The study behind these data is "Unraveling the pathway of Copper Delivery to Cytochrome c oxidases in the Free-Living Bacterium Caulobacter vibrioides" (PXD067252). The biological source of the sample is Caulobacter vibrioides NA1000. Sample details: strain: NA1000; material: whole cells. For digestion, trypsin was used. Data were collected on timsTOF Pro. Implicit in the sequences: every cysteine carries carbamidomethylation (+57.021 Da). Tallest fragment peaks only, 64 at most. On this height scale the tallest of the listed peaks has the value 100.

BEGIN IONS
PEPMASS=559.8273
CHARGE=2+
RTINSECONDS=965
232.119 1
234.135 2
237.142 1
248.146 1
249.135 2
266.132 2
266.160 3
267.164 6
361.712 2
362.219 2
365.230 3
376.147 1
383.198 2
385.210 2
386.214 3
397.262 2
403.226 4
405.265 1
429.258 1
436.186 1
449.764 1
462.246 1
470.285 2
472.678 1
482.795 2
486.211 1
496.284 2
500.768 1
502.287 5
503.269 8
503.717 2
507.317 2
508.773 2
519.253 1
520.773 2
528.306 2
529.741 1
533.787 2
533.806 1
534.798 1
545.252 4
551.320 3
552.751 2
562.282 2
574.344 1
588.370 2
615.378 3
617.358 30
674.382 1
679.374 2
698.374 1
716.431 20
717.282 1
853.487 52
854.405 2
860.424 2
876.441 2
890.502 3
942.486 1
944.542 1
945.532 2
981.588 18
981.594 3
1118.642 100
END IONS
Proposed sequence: HKHVLTVER
Posterior probability: 0.99
Mods: none; Chemical formula: C49H83N17O13; Calculated monoisotopic mass: 1117.6356 Da; Mass error: +3.9 ppm; Share of listed intensity explained: 72%; Protein: Tryptophan 2,3-dioxygenase (kynA, Q9A4E8); Protein positions: 219-227; Order not shown by the fragments: V7-E8
Explained peaks: 248.15 -> b2-H2O; 249.14 -> b2-NH3; 266.16 -> b2; 365.23 -> int. KHV; 385.21 -> b3-H2O; 403.23 -> b3; 502.29 -> b4; 551.32 -> prec-NH3^2+; 615.38 -> b5; 617.36 -> y5; 716.43 -> b6; 853.49 -> y7; 944.54 -> b8; 981.59 -> y8; 1118.64 -> prec